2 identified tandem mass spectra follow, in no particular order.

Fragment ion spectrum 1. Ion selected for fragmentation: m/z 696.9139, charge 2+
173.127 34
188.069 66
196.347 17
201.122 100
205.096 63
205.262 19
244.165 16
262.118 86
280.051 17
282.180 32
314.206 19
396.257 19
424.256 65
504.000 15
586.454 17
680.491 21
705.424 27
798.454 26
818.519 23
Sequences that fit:
  SLLPLAPVGGIIGW (probable)
Mods: none; Theoretical neutral mass: 1391.8177 Da; Share of listed intensity explained: 62%
Peak identities: 205.096 [y(1)]; 262.118 [y(2)]; 798.454 [y(8)]; 201.122 [b(2)]; 314.206 [b(3)]; 173.127 [a(2)]; 282.180 [PLA internal]; 424.256 [PVGGI internal]

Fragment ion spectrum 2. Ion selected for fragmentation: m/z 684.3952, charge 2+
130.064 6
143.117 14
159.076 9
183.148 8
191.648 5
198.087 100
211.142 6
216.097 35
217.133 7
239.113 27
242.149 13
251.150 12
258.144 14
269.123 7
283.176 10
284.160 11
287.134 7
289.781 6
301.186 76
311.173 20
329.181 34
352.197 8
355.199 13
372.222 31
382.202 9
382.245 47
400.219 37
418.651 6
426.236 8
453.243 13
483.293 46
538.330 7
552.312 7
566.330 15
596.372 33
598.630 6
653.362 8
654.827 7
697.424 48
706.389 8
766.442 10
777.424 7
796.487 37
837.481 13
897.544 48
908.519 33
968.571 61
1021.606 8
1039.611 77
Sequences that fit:
  ASGLAATVTITHLL (secure)
Mods: none; Theoretical neutral mass: 1366.7820 Da; Share of listed intensity explained: 79%
Peak identities: 382.245 [y(3)]; 483.293 [y(4)]; 596.372 [y(5)]; 697.424 [y(6)]; 796.487 [y(7)]; 897.544 [y(8)]; 968.571 [y(9)]; 1039.611 [y(10)]; 159.076 [b(2)]; 216.097 [b(3)]; 329.181 [b(4)]; 400.219 [b(5)]; 1021.606 [y(10)-H2O]; 198.087 [b(3)-H2O]; 311.173 [b(4)-H2O]; 382.202 [b(5)-H2O]; 453.243 [b(6)-H2O]; 653.362 [b(8)-H2O]; 301.186 [a(4)]; 372.222 [a(5)]; 239.113 [TH internal]; 242.149 [GLA internal]; 251.150 [HL internal]; 258.144 [SGL internal]; 352.197 [ITH internal]

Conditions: The digestion used chymotrypsin. Instrument: Q Exactive, HCD.